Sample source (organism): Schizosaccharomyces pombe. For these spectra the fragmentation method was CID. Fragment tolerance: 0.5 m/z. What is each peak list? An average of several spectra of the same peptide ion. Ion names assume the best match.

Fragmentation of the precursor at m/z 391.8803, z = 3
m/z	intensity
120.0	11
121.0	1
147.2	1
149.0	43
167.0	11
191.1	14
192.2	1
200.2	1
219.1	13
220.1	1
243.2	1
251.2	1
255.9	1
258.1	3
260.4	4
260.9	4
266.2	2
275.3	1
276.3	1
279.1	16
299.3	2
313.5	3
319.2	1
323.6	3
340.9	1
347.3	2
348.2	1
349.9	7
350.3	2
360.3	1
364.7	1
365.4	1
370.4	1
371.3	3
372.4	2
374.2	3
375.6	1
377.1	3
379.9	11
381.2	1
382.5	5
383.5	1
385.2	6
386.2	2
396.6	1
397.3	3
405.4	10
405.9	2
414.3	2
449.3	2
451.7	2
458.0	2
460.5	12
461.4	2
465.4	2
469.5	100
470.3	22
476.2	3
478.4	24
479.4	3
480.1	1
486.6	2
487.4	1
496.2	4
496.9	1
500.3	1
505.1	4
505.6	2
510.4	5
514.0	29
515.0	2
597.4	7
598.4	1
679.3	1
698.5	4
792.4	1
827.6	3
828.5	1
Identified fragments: 397.3 -> y3, 510.4 -> y4, 597.4 -> y5, 299.3 -> y5++, 698.5 -> y6, 349.9 -> y6++, 827.6 -> y7, 414.3 -> y7++, 478.4 -> y8++, 514.0 -> y9++, 219.1 -> b2, 347.3 -> b3, 476.2 -> b4, 458.0 -> b8++, 405.4 -> y7-H2O++, 469.5 -> y8-H2O++, 191.1 -> a2, 598.4 -> y5 M+1, 828.5 -> y7 M+1
Suggested sequence: FAQETSIHIK
P(correct): 99%
Modified residues: none
Calculated mass: 1172.6190 Da
Matched intensity: 50%
Backbone bonds with an ion: 8 of 9
Protein match: Protein sts5 (sts5, O74454)